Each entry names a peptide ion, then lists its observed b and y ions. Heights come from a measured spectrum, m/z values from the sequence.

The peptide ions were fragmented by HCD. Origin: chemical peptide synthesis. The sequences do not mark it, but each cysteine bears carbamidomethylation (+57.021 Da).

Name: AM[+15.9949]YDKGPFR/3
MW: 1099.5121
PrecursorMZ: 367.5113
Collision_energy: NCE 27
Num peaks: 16
175.1190 200 y1
210.1237 260 y3^2+
219.0798 160 b2
238.6344 130 y4^2+
302.6819 270 y5^2+
322.1874 250 y2
360.1954 260 y6^2+
382.1431 10 b3
419.2401 430 y3
441.7271 749 y7^2+
476.2616 999 y4
497.1701 20 b4
515.2448 549 y8^2+
604.3566 340 y5
719.3835 300 y6
882.4468 30 y7

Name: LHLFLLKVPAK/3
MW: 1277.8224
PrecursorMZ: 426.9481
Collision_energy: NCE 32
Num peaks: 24
147.1128 330 y1
158.1050 20 y3^2+
207.6392 10 y4^2+
218.1499 180 y2
251.1503 779 b2
271.6867 20 y5^2+
315.2027 999 y3
328.2287 20 y6^2+
364.2343 370 b3
384.7707 50 y7^2+
414.2711 360 y4
458.3049 50 y8^2+
482.8208 60 b8^2+
511.3027 410 b4
514.8470 70 y9^2+
542.3661 200 y5
583.3764 100 y10^2+
624.3868 420 b5
655.4501 140 y6
737.4709 160 b6
768.5342 100 y7
865.5658 10 b7
915.6026 80 y8
1028.6866 10 y9

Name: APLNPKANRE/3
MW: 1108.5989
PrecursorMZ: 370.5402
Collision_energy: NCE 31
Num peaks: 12
169.0972 60 b2
309.1719 100 y5^2+
357.6983 999 y6^2+
414.7198 519 y7^2+
418.2045 140 y3
471.2618 460 y8^2+
489.2416 739 y4
519.7881 450 y9^2+
617.3365 130 y5
714.3893 699 y6
828.4323 180 y7
941.5163 40 y8

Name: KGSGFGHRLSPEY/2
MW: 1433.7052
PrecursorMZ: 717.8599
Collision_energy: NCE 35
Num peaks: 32
182.0812 180 y1
186.1237 220 b2
273.1557 110 b3
311.1237 90 y2
330.1772 80 b4
408.1765 999 y3
414.2172 100 b8^2+
470.7592 40 b9^2+
477.2456 130 b5
479.7407 20 y8^2+
495.2086 150 y4
514.2752 250 b10^2+
534.2671 100 b6
553.2749 30 y9^2+
562.8016 100 b11^2+
581.7856 50 y10^2+
608.2926 20 y5
625.3016 160 y11^2+
627.3229 729 b12^2+
653.8124 220 y12^2+
671.3260 110 b7
764.3937 260 y6
827.4271 150 b8
901.4526 310 y7
940.5112 90 b9
958.4741 679 y8
1027.5432 340 b10
1105.5425 230 y9
1162.5640 270 y10
1249.5961 310 y11
1253.6385 30 b12
1306.6174 639 y12

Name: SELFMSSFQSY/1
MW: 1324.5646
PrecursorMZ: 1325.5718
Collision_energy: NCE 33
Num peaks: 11
182.0812 90 y1
217.0819 490 b2
269.1132 30 y2
330.1660 999 b3
397.1718 60 y3
477.2344 360 b4
544.2402 10 y4
608.2748 100 b5
695.3069 50 b6
782.3389 30 b7
929.4073 20 b8

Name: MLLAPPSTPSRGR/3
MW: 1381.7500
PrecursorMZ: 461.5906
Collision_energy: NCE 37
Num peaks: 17
175.1190 240 y1
232.1404 30 y2
245.1318 320 b2
286.6668 30 y5^2+
337.1906 10 y6^2+
358.2159 80 b3
380.7067 40 y7^2+
429.2330 639 y8^2+
477.7594 999 y9^2+
513.2780 320 y10^2+
569.8200 140 y11^2+
572.3263 90 y5
626.3621 50 y12^2+
673.3740 20 y6
760.4060 60 y7
857.4588 220 y8
954.5115 30 y9

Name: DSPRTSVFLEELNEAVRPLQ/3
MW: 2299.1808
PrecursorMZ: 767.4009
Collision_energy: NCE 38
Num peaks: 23
147.0764 519 y1
203.0663 60 b2
260.1605 150 y2
357.2133 260 y3
445.7220 140 b8^2+
502.2640 150 b9^2+
513.3143 729 y4
566.7853 70 b10^2+
612.3828 460 y5
631.3066 80 b11^2+
644.2998 100 b6
683.4199 709 y6
743.3682 519 b7
812.4625 450 y7
890.4366 999 b8
926.5054 909 y8
972.4947 140 b17^2+
1003.5208 410 b9
1039.5895 200 y9
1132.5634 340 b10
1168.6321 100 y10
1261.6060 420 b11
1297.6747 70 y11

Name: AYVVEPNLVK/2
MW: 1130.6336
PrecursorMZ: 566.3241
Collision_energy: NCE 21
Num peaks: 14
147.1128 40 y1
235.1077 999 b2
246.1812 20 y2
334.1761 599 b3
399.7396 20 y7^2+
433.2445 120 b4
449.2738 380 y8^2+
530.8055 60 y9^2+
562.2871 70 b5
570.3610 240 y5
699.4036 290 y6
798.4720 549 y7
897.5404 360 y8
985.5353 10 b9

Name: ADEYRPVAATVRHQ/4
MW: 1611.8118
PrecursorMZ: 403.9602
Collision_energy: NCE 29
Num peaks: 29
147.0764 539 y1
187.0713 380 b2
220.6219 20 y3^2+
270.1561 60 y4^2+
284.1353 130 y2
316.1139 40 b3
320.6799 310 y5^2+
326.8542 30 y9^3+
356.1985 280 y6^2+
378.8879 60 y10^3+
391.7170 190 y7^2+
416.2034 80 b7^2+
433.2423 430 y11^3+
440.2365 390 y3
451.7220 40 b8^2+
476.2565 420 y12^3+
489.7776 110 y9^2+
514.5988 549 y13^3+
539.3049 579 y4
567.8282 120 y10^2+
640.3525 999 y5
649.3598 609 y11^2+
711.3896 519 y6
713.8811 50 y12^2+
782.4268 360 y7
831.3995 270 b7
881.4952 40 y8
902.4366 160 b8
978.5479 60 y9

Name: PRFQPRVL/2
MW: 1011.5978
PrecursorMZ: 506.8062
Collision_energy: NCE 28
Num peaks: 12
132.1019 779 y1
231.1703 150 y2
254.1611 480 b2
391.7246 889 b6^2+
401.2296 170 b3
441.2589 390 b7^2+
458.2798 170 y7^2+
484.3242 330 y4
529.2881 480 b4
612.3828 200 y5
759.4512 999 y6
881.5104 90 b7